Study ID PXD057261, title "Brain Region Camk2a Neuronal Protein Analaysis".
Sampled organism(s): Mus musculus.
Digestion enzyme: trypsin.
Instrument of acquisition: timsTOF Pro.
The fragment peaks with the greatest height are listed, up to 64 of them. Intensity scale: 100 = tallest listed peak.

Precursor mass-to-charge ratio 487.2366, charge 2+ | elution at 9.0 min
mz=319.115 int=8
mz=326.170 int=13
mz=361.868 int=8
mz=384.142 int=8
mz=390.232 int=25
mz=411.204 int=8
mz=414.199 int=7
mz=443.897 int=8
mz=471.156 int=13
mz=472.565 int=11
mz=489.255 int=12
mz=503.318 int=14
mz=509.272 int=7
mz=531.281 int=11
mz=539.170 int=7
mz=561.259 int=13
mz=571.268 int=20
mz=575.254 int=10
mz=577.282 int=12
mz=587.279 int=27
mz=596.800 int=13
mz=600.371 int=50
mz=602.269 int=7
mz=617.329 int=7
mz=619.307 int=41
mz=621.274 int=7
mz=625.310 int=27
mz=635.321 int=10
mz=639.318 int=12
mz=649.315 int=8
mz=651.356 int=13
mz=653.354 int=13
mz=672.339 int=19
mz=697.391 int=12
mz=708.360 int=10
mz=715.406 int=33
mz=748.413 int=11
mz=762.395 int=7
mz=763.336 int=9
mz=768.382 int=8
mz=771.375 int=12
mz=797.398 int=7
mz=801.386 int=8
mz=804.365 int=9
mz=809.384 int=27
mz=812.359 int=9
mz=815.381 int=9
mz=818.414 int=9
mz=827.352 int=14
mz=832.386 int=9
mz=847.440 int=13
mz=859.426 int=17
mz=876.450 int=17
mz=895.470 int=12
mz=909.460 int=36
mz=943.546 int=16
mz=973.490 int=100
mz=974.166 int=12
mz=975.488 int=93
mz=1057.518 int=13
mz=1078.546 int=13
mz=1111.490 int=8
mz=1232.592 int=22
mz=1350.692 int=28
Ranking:
  [Gln->pyro-Glu]-QM[Oxidation]DPLDKK [99%]
Mods: cyclisation to pyroglutamate on the N-terminus and oxidation on M2
Precursor error: +0.0 ppm
Intensity explained: 15%
Cleavages seen: 5 of 7
Source protein: Disks large-associated protein 1 (Dlgap1, Q9D415)
Organism: Mus musculus
Order not fixed by the main ion series: Q1-M2, D6-K7
Interpreted peaks: 600.371 y5; 715.406 y6; 390.232 y3; 827.352 b7; 503.318 y4; 471.156 b4; 697.391 y6-H2O